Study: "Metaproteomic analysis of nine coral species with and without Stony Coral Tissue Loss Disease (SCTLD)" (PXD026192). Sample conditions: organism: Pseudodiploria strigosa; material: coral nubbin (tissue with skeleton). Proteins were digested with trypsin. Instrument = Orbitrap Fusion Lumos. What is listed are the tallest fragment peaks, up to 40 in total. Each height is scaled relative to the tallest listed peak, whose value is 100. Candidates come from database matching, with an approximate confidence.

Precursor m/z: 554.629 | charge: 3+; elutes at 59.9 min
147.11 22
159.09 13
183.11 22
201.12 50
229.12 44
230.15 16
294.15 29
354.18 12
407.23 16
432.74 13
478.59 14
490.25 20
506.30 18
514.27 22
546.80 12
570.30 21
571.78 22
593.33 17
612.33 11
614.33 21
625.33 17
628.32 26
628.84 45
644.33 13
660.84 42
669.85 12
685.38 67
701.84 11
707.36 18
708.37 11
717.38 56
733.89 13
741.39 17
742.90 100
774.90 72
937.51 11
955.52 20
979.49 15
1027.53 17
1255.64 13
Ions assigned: y13-CH4SO²⁺ at 742.90, y13²⁺ at 774.90, y12-CH4SO²⁺ at 685.38, y12²⁺ at 717.38, a2 at 201.12, y11-CH4SO²⁺ at 628.84, b2 at 229.12, y11²⁺ at 660.84, y2 at 294.15, b11²⁺ at 628.32, y1 at 147.11, y4 at 570.30, b9 at 955.52, y4-CH4SO at 506.30, y5 at 707.36, b7 at 741.39, y10-CH4SO²⁺ at 593.33, y10²⁺ at 625.33, y3 at 407.23, y2-CH4SO at 230.15, y12³⁺ at 478.59, b11 at 1255.64, y5²⁺ at 354.18, b10²⁺ at 546.80, b9-H2O at 937.51, y12-H2O²⁺ at 708.37
Peptide: LDLAGRDLTHYLM(ox)K
Match probability: 0.99
Could also be: none
Elemental formula: C73H120N20O22S; Calculated mass: 1660.8607 Da; Explained intensity: 78%; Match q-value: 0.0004; Stretches of unproven order: G5-D7, L8-T9